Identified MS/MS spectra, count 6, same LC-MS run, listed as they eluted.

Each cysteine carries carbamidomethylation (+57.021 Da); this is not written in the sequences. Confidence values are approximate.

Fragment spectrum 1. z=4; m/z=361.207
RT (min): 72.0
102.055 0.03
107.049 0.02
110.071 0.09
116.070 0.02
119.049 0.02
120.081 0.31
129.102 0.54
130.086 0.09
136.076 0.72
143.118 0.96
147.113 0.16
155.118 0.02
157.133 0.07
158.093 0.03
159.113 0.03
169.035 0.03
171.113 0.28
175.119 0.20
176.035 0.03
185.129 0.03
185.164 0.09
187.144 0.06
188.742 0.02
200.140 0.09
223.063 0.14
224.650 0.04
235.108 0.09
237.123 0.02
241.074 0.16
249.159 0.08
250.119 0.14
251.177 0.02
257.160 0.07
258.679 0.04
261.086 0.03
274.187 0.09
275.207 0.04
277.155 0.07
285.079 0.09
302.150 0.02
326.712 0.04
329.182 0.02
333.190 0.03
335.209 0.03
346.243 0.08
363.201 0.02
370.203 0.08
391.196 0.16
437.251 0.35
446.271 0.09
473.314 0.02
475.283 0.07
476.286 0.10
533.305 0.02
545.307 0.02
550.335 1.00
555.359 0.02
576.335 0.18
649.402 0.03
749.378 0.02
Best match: LKYALNYTEAKK
Conf.: 99%
Bonds covered: 7 of 11
Protein match: Small ribosomal subunit protein eS4 (rps-4, Q9N3X2)
Fragment matches:
imm. Y 136.076
y1-H2O 129.102
y5 576.335
internal LNY 391.196
y1 147.113
b4 476.286
y1-NH3 130.086
y3 346.243
y6^2+ 370.203
y4 475.283
y2 275.207
imm. E 102.055
internal EAK 329.182
internal KYA 363.201

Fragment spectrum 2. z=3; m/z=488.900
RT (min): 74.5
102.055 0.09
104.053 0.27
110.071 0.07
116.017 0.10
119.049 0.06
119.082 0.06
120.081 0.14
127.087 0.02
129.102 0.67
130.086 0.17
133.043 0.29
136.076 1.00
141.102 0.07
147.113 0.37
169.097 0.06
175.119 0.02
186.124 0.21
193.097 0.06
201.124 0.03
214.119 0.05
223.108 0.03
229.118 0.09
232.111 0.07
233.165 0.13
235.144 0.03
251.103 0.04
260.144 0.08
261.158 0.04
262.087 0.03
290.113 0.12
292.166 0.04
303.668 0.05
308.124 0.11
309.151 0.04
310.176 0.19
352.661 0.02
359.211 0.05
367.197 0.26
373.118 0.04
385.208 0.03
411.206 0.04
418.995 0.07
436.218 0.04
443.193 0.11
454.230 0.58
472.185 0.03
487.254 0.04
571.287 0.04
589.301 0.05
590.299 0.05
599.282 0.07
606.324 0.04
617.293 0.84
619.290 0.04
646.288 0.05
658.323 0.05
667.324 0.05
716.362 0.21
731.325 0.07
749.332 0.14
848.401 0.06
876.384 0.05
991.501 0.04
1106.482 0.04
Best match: MKVETCVYSGYK
Conf.: 99%
Bonds covered: 10 of 11
Protein match: Large ribosomal subunit protein eL24 (rpl-24, O01868)
Fragment matches:
imm. Y 136.076
y5 617.293
y1-H2O 129.102
y4 454.230
y1 147.113
imm. C(cam) 133.043
imm. M 104.053
y3 367.197
y6 716.362
y2 310.176
y1-NH3 130.086
b6 749.332
internal YSG-H2O 290.113
internal YSG 308.124
imm. E 102.055
internal VE 229.118
b2 260.144
b6-H2O 731.325
y5-H2O 599.282
b7 848.401
b3 359.211
y11-H2O^2+ 658.323
y11^2+ 667.324
y7 876.384
b5 589.301
internal YS 251.103
y5^2+ 309.151
y2-H2O 292.166
b5-H2O 571.287
y9 1106.482
y4-H2O 436.218
internal VE-CO 201.124
internal YS-CO 223.108
internal TC 262.087

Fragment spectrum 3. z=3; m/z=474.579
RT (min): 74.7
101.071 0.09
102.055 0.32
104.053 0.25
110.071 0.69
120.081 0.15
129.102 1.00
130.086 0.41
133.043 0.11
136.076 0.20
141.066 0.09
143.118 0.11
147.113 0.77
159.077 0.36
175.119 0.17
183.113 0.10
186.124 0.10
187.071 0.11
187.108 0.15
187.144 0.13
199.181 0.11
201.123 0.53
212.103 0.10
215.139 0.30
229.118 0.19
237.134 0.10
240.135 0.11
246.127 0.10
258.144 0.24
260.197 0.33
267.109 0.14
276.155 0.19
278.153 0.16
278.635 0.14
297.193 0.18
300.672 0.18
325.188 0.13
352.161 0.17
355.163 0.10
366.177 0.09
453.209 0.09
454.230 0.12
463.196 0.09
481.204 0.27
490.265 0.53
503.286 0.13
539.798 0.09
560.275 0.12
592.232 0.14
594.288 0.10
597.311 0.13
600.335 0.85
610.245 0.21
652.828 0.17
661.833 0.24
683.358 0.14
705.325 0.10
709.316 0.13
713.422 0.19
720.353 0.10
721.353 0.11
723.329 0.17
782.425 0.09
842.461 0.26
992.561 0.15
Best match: VEDVHELPGGIEK
Conf.: 99%
Bonds covered: 10 of 12
Protein match: Protein arginine N-methyltransferase 1 (prmt-1, Q9U2X0)
Fragment matches:
y1-H2O 129.102
y6 600.335
y1 147.113
imm. H 110.071
a2 201.123
y9^2+ 490.265
y1-NH3 130.086
imm. E 102.055
internal EDVH 481.204
y8 842.461
y12^2+ 661.833
y2-H2O 258.144
y2 276.155
y7 713.422
b2 229.118
y6^2+ 300.672
y12-H2O^2+ 652.828
internal DVH 352.161
internal HE 267.109
b6 709.316
y5 503.286
internal LPGG 325.188
y11^2+ 597.311
internal PGGIE 454.230
b6^2+ 355.163
internal PGG 212.103
internal VH 237.134
y10^2+ 539.798
internal VHE 366.177

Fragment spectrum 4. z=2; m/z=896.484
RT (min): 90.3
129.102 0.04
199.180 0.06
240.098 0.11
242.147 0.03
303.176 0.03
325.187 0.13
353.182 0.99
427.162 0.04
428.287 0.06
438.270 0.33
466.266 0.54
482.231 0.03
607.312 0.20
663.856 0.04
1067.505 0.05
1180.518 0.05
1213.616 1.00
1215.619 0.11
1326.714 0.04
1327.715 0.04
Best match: (-17.03)-QQLIIPGNNAEEVQKK
Conf.: 90%
Bonds covered: 4 of 15
Protein match: Acetyl-CoA carboxylase (pod-2, H2L0M0)
Fragment matches:
y11 1213.616
b3 353.182
b4 466.266
a4 438.270
y11^2+ 607.312
a3 325.187
b2 240.098
y12^2+ 663.856
y1-H2O 129.102

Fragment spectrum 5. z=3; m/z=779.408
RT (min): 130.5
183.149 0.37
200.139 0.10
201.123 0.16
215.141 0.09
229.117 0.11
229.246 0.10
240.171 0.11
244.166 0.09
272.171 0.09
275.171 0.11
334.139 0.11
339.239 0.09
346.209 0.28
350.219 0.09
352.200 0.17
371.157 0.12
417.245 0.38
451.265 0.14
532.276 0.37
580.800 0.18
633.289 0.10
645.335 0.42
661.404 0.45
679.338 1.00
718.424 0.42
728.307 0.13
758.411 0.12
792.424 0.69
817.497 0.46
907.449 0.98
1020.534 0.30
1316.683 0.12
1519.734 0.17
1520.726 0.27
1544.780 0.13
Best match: VGPITLHVPSGEELDIFDAAQK
Conf.: 90%
Bonds covered: 10 of 21
Protein match: Cytoplasmic aconitate hydratase (aco-1, Q23500)
Fragment matches:
y6 679.338
y8 907.449
y7 792.424
b8 817.497
internal PITLHV 661.404
b7 718.424
y4 417.245
y5 532.276
y9 1020.534
y3 346.209
y14 M+1 1520.726
y14 1519.734
internal TLH 352.200
internal LD-CO 201.123
internal TLHV 451.265
b15 1544.780
b13 1316.683
internal PSGE 371.157
y2 275.171
internal LD 229.117
internal FDA 334.139
internal LHV 350.219
internal IT 215.141

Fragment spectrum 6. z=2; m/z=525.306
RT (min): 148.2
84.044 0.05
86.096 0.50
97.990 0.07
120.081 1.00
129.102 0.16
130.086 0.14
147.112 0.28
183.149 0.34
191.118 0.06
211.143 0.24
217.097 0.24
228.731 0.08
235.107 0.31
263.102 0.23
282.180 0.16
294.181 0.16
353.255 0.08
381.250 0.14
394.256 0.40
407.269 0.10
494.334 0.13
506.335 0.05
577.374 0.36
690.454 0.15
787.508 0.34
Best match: FDPLAVLFK
Conf.: 99%
Bonds covered: 7 of 8
Protein match: Prolyl 4-hydroxylase subunit alpha-2 (phy-2, Q20065)
Fragment matches:
imm. F 120.081
imm. L/I 86.096
y7^2+ 394.256
y5 577.374
y7 787.508
internal PL-CO 183.149
a2 235.107
y1 147.112
internal PL 211.143
b2 263.102
y2 294.181
internal PLA 282.180
y1-H2O 129.102
y6 690.454
internal PLAV 381.250
y1-NH3 130.086
internal PLAVL 494.334
y3 407.269
y4 506.335

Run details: The sample material stems from Caenorhabditis elegans. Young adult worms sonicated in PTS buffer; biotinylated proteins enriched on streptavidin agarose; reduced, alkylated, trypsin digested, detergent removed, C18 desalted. The sample: material: whole animals, neuronal proteins labelled by TurboID; genotype: pkc-1(nj3) loss of function; pan-neuronal TurboID; time: young adult; extract: streptavidin-enriched proteins, total peptides. enzyme=trypsin. Mass spectrometer Q Exactive HF, fragmentation HCD.